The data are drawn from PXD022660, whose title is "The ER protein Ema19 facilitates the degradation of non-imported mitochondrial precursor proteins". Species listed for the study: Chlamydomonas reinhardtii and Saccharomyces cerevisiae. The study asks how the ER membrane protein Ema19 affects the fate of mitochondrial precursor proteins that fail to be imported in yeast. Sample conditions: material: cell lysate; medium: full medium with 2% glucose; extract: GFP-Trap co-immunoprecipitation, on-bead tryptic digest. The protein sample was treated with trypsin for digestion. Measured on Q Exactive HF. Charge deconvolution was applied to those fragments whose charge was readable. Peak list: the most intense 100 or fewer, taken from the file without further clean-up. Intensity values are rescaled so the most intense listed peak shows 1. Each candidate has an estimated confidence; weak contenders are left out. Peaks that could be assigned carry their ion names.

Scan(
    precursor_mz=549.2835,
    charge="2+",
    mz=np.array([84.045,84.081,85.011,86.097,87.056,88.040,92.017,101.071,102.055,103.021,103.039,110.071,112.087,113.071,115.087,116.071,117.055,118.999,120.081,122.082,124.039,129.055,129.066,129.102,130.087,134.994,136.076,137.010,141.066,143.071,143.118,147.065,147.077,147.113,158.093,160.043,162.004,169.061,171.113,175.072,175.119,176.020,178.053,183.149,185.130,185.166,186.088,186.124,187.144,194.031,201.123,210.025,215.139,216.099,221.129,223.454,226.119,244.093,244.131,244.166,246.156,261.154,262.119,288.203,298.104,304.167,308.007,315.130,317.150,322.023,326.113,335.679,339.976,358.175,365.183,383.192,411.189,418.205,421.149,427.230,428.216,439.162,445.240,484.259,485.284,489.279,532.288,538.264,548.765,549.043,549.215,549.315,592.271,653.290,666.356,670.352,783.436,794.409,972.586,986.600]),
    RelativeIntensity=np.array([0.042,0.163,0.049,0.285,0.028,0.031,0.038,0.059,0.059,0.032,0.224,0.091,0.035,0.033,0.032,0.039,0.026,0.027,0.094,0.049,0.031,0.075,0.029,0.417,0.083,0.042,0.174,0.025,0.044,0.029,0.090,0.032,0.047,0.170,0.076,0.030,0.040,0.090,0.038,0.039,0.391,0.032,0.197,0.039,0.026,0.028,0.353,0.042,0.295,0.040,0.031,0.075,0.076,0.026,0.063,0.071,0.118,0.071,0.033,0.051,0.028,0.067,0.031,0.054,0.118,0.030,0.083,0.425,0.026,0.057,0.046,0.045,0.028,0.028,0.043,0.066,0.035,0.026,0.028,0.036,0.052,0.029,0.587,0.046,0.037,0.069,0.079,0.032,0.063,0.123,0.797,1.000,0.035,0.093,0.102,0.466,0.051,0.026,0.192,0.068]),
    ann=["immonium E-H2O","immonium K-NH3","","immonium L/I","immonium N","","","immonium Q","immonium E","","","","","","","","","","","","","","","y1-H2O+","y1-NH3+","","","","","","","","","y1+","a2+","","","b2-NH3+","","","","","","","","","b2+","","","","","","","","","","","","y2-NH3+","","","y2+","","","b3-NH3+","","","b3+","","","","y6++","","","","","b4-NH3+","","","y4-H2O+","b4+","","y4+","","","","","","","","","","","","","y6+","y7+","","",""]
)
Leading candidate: ANELPQPSNK, 0.99
Modified residues: none; Molecular formula: C46H76N14O17; Monoisotopic mass: 1096.5513 Da; Precursor mass error: +1.1 ppm; Share of listed intensity explained: 36%; Backbone bonds with an ion: 6 of 9; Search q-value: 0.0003; Protein match: 3-hydroxy-3-methylglutaryl-coenzyme A reductase 2 (HMG2, P12684); Precursor neutral mass: 1096.552 Da; Stretches of unproven order: A1-N2, P5-Q6, P7-S8